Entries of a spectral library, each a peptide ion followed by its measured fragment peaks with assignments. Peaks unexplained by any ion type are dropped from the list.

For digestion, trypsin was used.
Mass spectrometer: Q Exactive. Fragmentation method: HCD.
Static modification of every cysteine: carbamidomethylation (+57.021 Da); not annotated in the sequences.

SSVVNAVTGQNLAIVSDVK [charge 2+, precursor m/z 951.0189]
147.11 136 y1
175.07 76 b2
186.09 148 internal-NA
187.11 73 internal-SV
214.12 149 internal-VN
228.13 94 internal-NL
246.18 239 y2
256.13 717 b3-H2O
274.14 444 b3
285.16 392 internal-VNA
299.17 73 internal-NLA
302.13 68 internal-VSD
313.19 66 internal-VVN
345.21 75 a4
355.20 82 b4-H2O
361.21 79 y3
373.21 189 b4
384.22 123 internal-VVNA
448.24 417 y4
470.22 149 b5-NH3
540.28 209 b6-H2O
541.26 190 b6-NH3
547.31 524 y5
558.29 337 b6
639.34 69 b7-H2O
657.36 63 b7
660.39 293 y6
731.43 248 y7
844.51 76 y8
958.56 164 y9
1086.61 65 y10
1143.64 509 y11
1227.67 70 y12-NH3
1244.68 999 y12
1343.75 447 y13
1414.79 213 y14
1528.83 235 y15
Posterior probability: 0.99

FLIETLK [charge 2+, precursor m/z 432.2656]
84.08 61 imm. K-NH3
86.10 578 imm. L/I
102.05 13 imm. E
120.08 999 imm. F
129.10 113 y1-H2O
130.09 78 y1-NH3
147.11 156 y1
187.14 32 internal-TL-CO
199.18 24 internal-LI-CO
215.14 27 internal-TL
227.17 21 internal-LI
233.16 364 a2
242.19 14 y2-H2O
243.13 55 internal-IE
260.20 72 y2
261.16 72 b2
326.17 54 internal-IET-H2O
344.18 81 internal-IET
361.24 73 y3
457.26 20 internal-LIET
472.28 19 y4-H2O
490.29 39 y4
585.36 13 y5-H2O
603.37 180 y5
716.45 54 y6
Posterior probability: 0.99